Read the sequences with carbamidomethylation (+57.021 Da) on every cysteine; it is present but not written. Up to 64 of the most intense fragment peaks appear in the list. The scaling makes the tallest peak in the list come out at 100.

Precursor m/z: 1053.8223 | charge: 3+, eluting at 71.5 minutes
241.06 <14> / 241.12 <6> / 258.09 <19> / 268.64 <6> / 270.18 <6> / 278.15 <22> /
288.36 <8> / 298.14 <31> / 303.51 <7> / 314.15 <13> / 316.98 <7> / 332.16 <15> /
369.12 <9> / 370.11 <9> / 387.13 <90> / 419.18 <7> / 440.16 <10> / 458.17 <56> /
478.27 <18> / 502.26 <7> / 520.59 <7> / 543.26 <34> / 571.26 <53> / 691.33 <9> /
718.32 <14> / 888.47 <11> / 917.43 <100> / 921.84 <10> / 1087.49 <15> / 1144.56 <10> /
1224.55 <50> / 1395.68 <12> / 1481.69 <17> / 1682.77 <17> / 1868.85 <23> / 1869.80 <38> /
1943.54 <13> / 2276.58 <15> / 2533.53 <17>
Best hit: CPEALFQPSFLGMEASGIHETTYN(+0.98)SIMK
Match probability: 85%
Alternatives: n/a
Formula: C139H211N33O45S3 | Precursor error: +1.6 ppm | Explained intensity: 57% | Cleavages seen: 10 of 27 | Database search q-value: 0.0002 | Neutral mass: 3158.445 Da
Matched peaks:
y2+ 278.15
y4+ 478.27
y9+ 1087.49
y10+ 1224.55
y13+ 1481.69
b2+ 258.09
b3+ 387.13
b4+ 458.17
b5+ 571.26
b6+ 718.32
b3-H2O+ 369.12
b4-H2O+ 440.16
a5+ 543.26
internal PEA 298.14
internal PSF-H2O 314.15
internal PSF 332.16
internal PSFLG 502.26

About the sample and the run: Source species: Schistosoma mansoni. The sample was digested using trypsin.